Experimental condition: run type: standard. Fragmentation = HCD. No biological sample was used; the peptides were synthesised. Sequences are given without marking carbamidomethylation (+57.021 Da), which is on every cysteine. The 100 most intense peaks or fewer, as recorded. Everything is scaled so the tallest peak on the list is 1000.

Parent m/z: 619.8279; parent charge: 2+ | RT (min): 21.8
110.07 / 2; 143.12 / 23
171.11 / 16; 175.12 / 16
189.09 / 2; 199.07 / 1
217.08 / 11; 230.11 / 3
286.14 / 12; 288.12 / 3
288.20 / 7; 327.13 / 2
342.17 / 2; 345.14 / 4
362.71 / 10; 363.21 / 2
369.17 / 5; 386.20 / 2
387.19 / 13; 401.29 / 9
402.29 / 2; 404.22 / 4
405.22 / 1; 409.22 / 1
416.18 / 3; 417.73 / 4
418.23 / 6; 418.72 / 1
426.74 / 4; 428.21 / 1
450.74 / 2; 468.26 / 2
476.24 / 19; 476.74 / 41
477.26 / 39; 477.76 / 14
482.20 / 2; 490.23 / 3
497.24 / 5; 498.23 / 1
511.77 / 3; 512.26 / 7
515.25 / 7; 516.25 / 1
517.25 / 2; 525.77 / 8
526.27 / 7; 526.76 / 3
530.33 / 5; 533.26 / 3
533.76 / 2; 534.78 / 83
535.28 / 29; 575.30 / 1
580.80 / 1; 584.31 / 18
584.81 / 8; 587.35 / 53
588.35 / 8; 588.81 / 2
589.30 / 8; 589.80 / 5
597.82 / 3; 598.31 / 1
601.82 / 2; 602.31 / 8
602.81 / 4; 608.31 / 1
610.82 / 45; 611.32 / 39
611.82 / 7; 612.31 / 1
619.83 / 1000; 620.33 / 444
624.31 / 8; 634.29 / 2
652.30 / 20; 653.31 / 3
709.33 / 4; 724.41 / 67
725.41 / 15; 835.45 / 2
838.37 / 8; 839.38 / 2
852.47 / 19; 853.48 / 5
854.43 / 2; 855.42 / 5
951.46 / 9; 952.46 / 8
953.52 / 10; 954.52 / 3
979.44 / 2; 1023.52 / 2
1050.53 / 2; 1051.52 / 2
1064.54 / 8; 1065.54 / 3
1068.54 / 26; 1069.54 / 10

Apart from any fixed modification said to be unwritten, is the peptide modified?
No modifications to list.

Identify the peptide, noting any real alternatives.
AVDTQHGEILR, firm, 99%

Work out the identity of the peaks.
110.07 Imm-H, 143.12 a2+, 171.11 b2+, 175.12 y1+, 189.09 int. DT-CO, 199.07 int. DT-H2O, 217.08 int. DT, 230.11 int. TQ, 286.14 b3+, 288.20 y2+, 327.13 int. DTQ-H2O, 345.14 int. DTQ, 362.71 y6++, 363.21 y6++ iso1, 369.17 b4-H2O+, 387.19 b4+, 401.29 y3+, 402.29 y3+ iso1, 417.73 y7-H2O++, 418.23 y7-NH3++, 418.72 y7-NH3++ iso1, 426.74 y7++, 468.26 y8-H2O++, 477.26 y8++, 477.76 y8++ iso1, 482.20 int. DTQH, 497.24 b5-H2O+, 515.25 b5+, 516.25 b5+ iso1, 525.77 y9-H2O++, 530.33 y4+, 534.78 y9++, 535.28 y9++ iso1, 575.30 y10-H2O++, 584.31 y10++, 584.81 y10++ iso1, 587.35 y5+, 588.35 y5+ iso1, 610.82 precursor-H2O++, 611.32 precursor-H2O++ iso1, 619.83 precursor++, 620.33 precursor++ iso1, 624.31 a6+, 634.29 b6-H2O+, 652.30 b6+, 653.31 b6+ iso1, 709.33 b7+, 724.41 y6+, 725.41 y6+ iso1, 835.45 y7-NH3+, 838.37 b8+, 852.47 y7+, 853.48 y7+ iso1, 951.46 b9+, 952.46 b9+ iso1, 953.52 y8+, 954.52 y8+ iso1, 1050.53 y9-H2O+, 1051.52 y9-NH3+, 1064.54 b10+, 1065.54 b10+ iso1, 1068.54 y9+, 1069.54 y9+ iso1

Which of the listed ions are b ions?
b2, b3, b4, b5, b6, b7, b8, b9 and b10.

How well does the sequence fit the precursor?
Expected m/z 619.8280; deviation -0.2 ppm.

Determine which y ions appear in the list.
y1, y2, y3, y4, y5, y6, y7, y8, y9 and y10.

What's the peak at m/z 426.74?
The peak at m/z 426.74 belongs to y7++, i.e. the last 7 residues (QHGEILR), charge 2+.